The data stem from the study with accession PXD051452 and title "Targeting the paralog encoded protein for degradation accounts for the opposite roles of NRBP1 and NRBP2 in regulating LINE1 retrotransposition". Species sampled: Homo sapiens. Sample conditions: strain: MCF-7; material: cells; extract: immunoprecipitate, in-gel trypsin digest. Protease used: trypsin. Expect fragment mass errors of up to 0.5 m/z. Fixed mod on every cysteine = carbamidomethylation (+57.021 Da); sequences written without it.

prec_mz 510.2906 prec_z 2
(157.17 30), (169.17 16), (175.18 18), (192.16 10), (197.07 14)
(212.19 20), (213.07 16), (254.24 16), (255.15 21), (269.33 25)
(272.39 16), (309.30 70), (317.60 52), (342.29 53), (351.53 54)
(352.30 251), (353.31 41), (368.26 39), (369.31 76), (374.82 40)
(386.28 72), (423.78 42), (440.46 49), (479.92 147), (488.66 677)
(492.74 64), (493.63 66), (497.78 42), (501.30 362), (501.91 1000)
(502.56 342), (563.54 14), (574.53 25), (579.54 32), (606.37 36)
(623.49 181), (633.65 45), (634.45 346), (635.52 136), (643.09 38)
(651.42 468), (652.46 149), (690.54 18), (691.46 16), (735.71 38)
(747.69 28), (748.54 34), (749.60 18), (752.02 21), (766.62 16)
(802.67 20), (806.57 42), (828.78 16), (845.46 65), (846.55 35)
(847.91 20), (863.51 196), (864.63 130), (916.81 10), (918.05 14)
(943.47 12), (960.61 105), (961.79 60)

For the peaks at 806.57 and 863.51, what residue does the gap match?
The gap amounts to 56.94; the matching residue is glycine (G) at residue mass 57.02.

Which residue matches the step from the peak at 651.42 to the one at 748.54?
A residue mass of 97.05, that of proline (P), matches the observed gap of 97.12.

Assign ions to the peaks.
y1+ +R = 175.18 | y4+ +APP = 440.46 | y5++ +P = 269.33 | y6+ +P = 634.45 | y8+ +AT = 806.57 | y9+ +G = 863.51 | b4+ = 386.28 | b7+ +PPA = 651.42 | b8+ +P = 748.54 | y1-H2O+ = 157.17 | y2-NH3+ = 255.15 | y3-NH3+ = 352.30 | a7+ = 623.49 | precursor-H2O++ = 501.30 | y3-NH3+ M+1 = 353.31 | y6+ M+1 = 635.52 | b7+ M+1 = 652.46 | b8+ M+1 = 749.60 | y9+ M+1 = 864.63

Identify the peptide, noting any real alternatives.
RGATPPAPPR (confident, 99%)

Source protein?
Sterile alpha motif domain-containing protein 1 (SAMD1, Q6SPF0), residues 104 to 113.

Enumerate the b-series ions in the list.
b4, b7 and b8.

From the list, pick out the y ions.
y1, y4, y5, y6, y8 and y9.

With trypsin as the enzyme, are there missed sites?
1, on the C-terminal side of R1.